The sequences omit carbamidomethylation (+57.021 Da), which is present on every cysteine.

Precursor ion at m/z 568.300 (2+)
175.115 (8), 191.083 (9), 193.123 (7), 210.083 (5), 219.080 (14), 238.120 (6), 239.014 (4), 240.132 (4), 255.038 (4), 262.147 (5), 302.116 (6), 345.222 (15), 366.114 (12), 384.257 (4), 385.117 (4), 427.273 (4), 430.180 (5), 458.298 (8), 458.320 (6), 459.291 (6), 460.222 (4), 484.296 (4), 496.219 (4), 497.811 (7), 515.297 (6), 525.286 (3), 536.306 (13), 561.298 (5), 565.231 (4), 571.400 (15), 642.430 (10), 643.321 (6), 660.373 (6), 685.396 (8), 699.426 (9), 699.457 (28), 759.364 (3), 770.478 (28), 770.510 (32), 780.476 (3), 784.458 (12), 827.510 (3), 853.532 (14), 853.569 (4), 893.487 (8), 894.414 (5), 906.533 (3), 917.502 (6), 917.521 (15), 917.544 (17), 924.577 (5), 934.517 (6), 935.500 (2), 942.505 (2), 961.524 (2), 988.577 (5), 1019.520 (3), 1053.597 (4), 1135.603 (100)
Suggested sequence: M[Oxidation]AM[Oxidation]AGAIIGLR (almost certain, 99%)
Elemental formula: C47H86N14O14S2
Monoisotopic mass: 1134.5889 Da
Cleavages seen: 7 of 10
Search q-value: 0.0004
Observed mass: 1134.585 Da
Interpreted peaks:
345.222 → y3
571.400 → y5
642.430 → y6
699.457 → y7
770.478 → y8
917.521 → y9
988.577 → y10
219.080 → b2
366.114 → b3
302.116 → b3-CH4SO
191.083 → a2
536.306 → prec-CH4SO^2+
1135.603 → prec

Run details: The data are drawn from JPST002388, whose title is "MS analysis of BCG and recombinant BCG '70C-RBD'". Recorded for this sample: organism: Mycobacterium bovis BCG; medium: Sauton medium; extract: SDS-PAGE gel band, in-gel trypsin digest. The peptides come from proteins digested with trypsin. The instrument was TripleTOF 5600.